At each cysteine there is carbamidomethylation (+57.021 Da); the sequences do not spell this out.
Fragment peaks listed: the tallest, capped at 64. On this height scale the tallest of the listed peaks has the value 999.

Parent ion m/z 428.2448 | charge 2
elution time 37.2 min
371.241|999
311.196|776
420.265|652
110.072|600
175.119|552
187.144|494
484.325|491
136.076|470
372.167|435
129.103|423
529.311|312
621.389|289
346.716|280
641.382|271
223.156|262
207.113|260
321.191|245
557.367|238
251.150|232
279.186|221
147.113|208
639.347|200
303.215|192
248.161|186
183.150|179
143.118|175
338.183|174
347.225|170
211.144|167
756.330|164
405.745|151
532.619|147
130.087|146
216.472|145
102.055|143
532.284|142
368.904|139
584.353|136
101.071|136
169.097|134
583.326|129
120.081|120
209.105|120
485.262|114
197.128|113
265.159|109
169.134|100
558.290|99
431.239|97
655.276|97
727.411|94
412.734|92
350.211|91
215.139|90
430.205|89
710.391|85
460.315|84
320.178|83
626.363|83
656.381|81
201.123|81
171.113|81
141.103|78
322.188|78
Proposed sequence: YAHIPVR
Reliability: 0.98
Also possible: none found
Modified residues: none; Elemental formula: C40H62N12O9; Bond coverage: 5 of 6; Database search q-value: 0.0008; Protein match: Beta-1,4 N-acetylgalactosaminyltransferase 1 (B4galnt1, Q09200); Neutral mass: 854.475 Da; Residues whose order the peaks leave open: P5-V6
Explained peaks: H immonium = 110.072; Y immonium = 136.076; y1 = 175.119; a2 = 207.113; y5(2+) = 311.196; internal AHI = 322.188; y6(2+) = 346.716; y3 = 371.241; b3 = 372.167; y4 = 484.325; y5 = 621.389

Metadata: The sample is from Mus musculus. Sample details: genotype: wild type; health: healthy. Proteins were subjected to digestion with trypsin. Instrument and fragmentation method: Q Exactive HF-X, HCD.